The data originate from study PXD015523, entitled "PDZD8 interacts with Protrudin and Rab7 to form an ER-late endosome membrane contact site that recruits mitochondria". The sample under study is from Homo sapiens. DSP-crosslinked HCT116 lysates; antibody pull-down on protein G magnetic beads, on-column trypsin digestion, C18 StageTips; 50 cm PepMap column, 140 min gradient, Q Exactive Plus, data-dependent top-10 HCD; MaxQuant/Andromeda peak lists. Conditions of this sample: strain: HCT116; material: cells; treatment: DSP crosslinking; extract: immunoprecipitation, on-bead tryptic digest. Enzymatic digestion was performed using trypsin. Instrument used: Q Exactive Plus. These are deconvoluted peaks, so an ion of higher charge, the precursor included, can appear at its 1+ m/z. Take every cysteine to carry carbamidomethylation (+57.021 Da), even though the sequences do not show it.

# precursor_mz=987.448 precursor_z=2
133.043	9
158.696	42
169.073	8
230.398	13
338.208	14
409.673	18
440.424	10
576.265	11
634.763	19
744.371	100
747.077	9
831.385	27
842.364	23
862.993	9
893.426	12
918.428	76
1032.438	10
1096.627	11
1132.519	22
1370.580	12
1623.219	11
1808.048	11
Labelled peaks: y5 (576.265), y7 +PA (744.371), y8 +S (831.385), y9 +S (918.428), y11 +DV (1132.519), b3 +(pyro)-QLL (338.208), b7 (842.364), immonium C(cam) (133.043)
Possible sequences:
- (pyro)-QLLCTNEDVSSPASADQR, probability 0.90
Elemental formula: C79H128N24O33S | Calculated mass: 1972.8796 Da | Bonds covered: 6 of 17 | Protein match: Sideroflexin-4 (SFXN4, Q6P4A7) | Location: 67-84 | Organism: Homo sapiens | Precursor neutral mass: 1972.881 Da | Order taken from the database: Q1-L3, C4-E7, D8-V9, P12-A13, S14-R18